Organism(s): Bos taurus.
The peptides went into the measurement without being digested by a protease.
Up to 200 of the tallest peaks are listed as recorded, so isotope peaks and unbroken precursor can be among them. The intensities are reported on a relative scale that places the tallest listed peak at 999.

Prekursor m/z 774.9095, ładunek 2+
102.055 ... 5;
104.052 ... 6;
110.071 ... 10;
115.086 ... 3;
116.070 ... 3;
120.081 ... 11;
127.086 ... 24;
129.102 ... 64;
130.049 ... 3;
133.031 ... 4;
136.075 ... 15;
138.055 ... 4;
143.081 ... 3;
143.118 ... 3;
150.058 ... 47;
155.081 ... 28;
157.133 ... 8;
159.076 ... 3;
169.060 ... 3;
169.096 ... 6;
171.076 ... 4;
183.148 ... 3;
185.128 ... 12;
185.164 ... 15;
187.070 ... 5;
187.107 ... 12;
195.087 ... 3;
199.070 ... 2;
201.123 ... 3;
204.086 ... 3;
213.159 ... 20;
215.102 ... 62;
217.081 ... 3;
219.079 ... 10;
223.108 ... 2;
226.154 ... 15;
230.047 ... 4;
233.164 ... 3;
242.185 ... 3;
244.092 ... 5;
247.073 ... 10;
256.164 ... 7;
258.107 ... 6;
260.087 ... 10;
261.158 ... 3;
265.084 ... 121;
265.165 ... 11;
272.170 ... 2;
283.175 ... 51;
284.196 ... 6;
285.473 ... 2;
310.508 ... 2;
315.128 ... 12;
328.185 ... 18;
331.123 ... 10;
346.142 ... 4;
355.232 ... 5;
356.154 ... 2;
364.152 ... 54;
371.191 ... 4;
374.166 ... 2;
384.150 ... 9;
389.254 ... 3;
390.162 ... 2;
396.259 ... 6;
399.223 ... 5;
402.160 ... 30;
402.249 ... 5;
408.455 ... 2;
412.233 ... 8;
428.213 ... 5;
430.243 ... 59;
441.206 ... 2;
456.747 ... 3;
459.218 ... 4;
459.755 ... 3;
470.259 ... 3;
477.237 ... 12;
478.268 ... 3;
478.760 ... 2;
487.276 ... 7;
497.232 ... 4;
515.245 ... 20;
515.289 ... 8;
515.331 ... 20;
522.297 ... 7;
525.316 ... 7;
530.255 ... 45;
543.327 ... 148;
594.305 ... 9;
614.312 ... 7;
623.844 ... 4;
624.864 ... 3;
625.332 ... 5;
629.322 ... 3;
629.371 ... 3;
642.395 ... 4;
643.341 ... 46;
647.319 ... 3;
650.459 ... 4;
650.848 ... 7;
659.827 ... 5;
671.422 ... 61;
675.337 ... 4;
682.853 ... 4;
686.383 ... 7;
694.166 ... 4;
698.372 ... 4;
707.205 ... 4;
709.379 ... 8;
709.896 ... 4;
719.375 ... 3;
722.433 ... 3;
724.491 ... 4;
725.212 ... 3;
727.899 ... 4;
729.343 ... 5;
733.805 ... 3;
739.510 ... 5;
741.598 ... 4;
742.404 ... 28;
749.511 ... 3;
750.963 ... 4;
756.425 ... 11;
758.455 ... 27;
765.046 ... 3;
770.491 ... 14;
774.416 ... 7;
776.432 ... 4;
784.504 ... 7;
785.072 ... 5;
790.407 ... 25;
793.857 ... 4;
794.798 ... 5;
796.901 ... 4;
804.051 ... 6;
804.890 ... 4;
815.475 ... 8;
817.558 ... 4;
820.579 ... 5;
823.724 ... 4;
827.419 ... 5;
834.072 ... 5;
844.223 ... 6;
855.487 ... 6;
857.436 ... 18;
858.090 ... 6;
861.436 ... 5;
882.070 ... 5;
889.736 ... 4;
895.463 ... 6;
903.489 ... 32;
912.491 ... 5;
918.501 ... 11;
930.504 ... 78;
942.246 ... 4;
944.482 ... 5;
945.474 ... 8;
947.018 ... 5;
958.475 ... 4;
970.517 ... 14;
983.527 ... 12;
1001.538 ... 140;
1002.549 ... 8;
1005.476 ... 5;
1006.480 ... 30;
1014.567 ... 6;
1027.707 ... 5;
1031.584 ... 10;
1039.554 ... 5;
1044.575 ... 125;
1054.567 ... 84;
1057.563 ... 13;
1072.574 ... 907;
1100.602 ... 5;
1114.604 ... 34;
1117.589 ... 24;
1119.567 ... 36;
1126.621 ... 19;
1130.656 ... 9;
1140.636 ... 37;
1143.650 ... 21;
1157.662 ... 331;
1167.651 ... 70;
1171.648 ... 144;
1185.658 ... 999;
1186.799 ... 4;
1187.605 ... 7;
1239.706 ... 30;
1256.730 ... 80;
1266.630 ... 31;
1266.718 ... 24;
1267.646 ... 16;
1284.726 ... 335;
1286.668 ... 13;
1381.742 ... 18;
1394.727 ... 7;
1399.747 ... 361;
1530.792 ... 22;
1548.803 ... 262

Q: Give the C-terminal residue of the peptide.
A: The residue is methionine (M).

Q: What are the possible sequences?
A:
- GPKFLKSGDAAIVDM, probability 99%

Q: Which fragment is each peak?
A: immonium M (104.052) | internal AA-CO (115.086) | immonium F (120.081) | a2 (127.086) | internal AA (143.081) | y1 (150.058) | b2 (155.081) | internal AI-CO (157.133) | internal DA-CO (159.076) | internal AI (185.128) | internal IV-CO (185.164) | internal DA (187.070) | internal VD-CO (187.107) | internal IV (213.159) | internal VD (215.102) | internal PK (226.154) | internal FL-CO (233.164) | internal LK (242.185) | internal GDA (244.092) | y2-H2O (247.073) | internal AAI (256.164) | internal DAA (258.107) | internal SGD (260.087) | internal FL (261.158) | y2 (265.084) | b3-H2O (265.165) | b3 (283.175) | internal AIV (284.196) | internal GDAA (315.128) | internal IVD (328.185) | internal SGDA (331.123) | y3-H2O (346.142) | internal AAIV (355.232) | y3 (364.152) | internal DAAI (371.191) | internal KFL (389.254) | internal AIVD (399.223) | a4 (402.249) | b4-H2O (412.233) | b4 (430.243) | b9-H2O 2+ (456.747) | y4 (477.237) | a5 (515.331) | b5-H2O (525.316) | b5 (543.327) | b6 (671.422) | b7 (758.455) | b8 (815.475) | b9-H2O (912.491) | b9 (930.504) | b10-H2O (983.527) | b10 (1001.538) | b10 M+1 (1002.549) | y10 (1006.480) | a11 (1044.575) | b11-H2O (1054.567) | b11 (1072.574) | y11 (1119.567) | a12 (1157.662) | b12-H2O (1167.651) | b12 (1185.658) | a13 (1256.730) | y12 (1266.630) | b13-H2O (1266.718) | b13 (1284.726) | b14-H2O (1381.742) | y13 (1394.727) | b14 (1399.747) | p (1548.803)